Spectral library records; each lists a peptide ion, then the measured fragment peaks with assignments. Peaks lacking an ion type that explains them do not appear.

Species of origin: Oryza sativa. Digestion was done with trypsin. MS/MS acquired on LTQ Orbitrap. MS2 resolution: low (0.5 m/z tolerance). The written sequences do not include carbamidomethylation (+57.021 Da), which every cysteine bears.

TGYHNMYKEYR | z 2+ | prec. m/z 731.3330
* 338.25 : 72 <y2+>
* 431.28 : 7 <a4+>
* 441.35 : 3 <b4-H2O+>
* 459.23 : 12 <b4+>
* 467.33 : 13 <y3+>
* 502.51 : 5 <y7++>
* 545.30 : 3 <a5+>
* 556.29 : 4 <b5-NH3+>
* 571.02 : 100 <y8++>
* 573.29 : 12 <b5+>
* 574.29 : 3 <b5+ isotope>
* 595.40 : 18 <y4+>
* 596.52 : 4 <y4+ isotope>
* 652.33 : 25 <y9++>
* 681.06 : 13 <y10++>
* 686.29 : 7 <b6-H2O+>
* 704.38 : 17 <b6+>
* 705.40 : 9 <b6+ isotope>
* 758.45 : 30 <y5+>
* 759.49 : 7 <y5+ isotope>
* 849.50 : 4 <b7-H2O+>
* 850.42 : 4 <b7-NH3+>
* 867.30 : 16 <b7+>
* 868.36 : 7 <b7+ isotope>
* 889.48 : 34 <y6+>
* 890.61 : 9 <y6+ isotope>
* 986.42 : 12 <y7-NH3+>
* 987.56 : 3 <y7-NH3+ isotope>
* 1003.50 : 64 <y7+>
* 1004.56 : 25 <y7+ isotope>
* 1106.43 : 47 <b9-H2O+>
* 1124.59 : 15 <b9+>
* 1125.49 : 7 <b9+ isotope>
* 1140.57 : 14 <y8+>
* 1141.55 : 7 <y8+ isotope>
* 1287.54 : 8 <b10+>
* 1288.59 : 3 <b10+ isotope>
Estimated confidence: very strong

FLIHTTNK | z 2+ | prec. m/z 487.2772
* 147.10 : 4 <y1+>
* 233.13 : 29 <a2+>
* 261.13 : 37 <y2+ or b2+>
* 300.77 : 13 <y5++>
* 348.32 : 17 <y6-H2O++ or b6-H2O++>
* 357.21 : 38 <y6++ or b6++>
* 362.24 : 7 <y3+>
* 374.20 : 5 <b3+>
* 413.74 : 12 <y7++>
* 463.39 : 33 <y4+>
* 464.47 : 3 <y4+ isotope>
* 478.41 : 100 <precursor-H2O++>
* 511.31 : 14 <b4+>
* 512.19 : 3 <b4+ isotope>
* 582.36 : 14 <y5-H2O+>
* 583.39 : 4 <y5-H2O+ isotope>
* 600.36 : 70 <y5+>
* 601.36 : 11 <y5+ isotope>
* 695.40 : 10 <b6-H2O+ or y6-H2O+>
* 713.38 : 96 <y6+>
* 714.50 : 19 <y6+ isotope>
* 826.57 : 6 <y7+>
* 827.41 : 10 <b7+>
Estimated confidence: very strong

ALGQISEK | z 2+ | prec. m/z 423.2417
* 157.16 : 11 <a2+>
* 185.11 : 16 <b2+>
* 276.17 : 2 <y2+>
* 363.29 : 7 <y3+>
* 370.30 : 1 <b4+>
* 387.78 : 5 <y7++>
* 414.31 : 11 <precursor-H2O++>
* 476.34 : 5 <y4+>
* 483.12 : 3 <b5+>
* 604.37 : 3 <y5+>
* 661.38 : 100 <y6+>
* 662.51 : 3 <y6+ isotope>
Estimated confidence: very strong